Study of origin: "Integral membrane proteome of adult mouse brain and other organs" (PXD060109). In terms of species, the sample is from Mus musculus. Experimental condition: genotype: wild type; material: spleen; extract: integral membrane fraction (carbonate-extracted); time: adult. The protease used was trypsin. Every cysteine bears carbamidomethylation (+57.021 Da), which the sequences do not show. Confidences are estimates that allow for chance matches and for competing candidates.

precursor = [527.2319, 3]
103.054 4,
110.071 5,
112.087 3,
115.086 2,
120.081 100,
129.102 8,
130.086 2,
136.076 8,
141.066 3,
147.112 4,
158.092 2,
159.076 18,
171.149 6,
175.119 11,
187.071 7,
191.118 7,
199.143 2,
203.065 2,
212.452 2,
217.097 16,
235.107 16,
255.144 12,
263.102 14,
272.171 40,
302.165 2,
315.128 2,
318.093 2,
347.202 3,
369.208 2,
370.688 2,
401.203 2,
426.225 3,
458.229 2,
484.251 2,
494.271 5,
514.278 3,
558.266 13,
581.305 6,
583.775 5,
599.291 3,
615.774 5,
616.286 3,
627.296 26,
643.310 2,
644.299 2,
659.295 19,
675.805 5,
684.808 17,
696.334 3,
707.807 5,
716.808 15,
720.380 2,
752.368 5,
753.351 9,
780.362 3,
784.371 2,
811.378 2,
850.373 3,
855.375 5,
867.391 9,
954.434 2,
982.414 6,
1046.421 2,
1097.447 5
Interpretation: FDSDAENPRM(ox)EPR [99%]
PTMs: oxidation on M10; Chemical formula: C64H98N20O25S; Calculated monoisotopic mass: 1578.6733 Da; Share of listed intensity explained: 67%; Bonds covered: 8 of 12; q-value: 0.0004; Measured neutral mass: 1578.674 Da; Order not fixed by the main ion series: A5-E6, P8-E11
Fragment matches: 175.12 -> y1, 272.17 -> y2, 401.20 -> y6^2, 458.23 -> y7^2, 558.27 -> y9^2, 615.77 -> y10^2, 659.30 -> y11^2, 716.81 -> y12^2, 263.10 -> b2, 158.09 -> y1-NH3, 255.14 -> y2-NH3, 484.25 -> y4-CH4SO, 784.37 -> y6-NH3, 369.21 -> y6-CH4SO^2, 426.23 -> y7-CH4SO^2, 627.30 -> y11-CH4SO^2, 684.81 -> y12-CH4SO^2, 707.81 -> y12-H2O^2, 235.11 -> a2, 159.08 -> int. DA-CO, 187.07 -> int. DA, 203.07 -> int. DS, 315.13 -> int. AEN, 318.09 -> int. DSD, 112.09 -> immonium R-NH3, 120.08 -> immonium F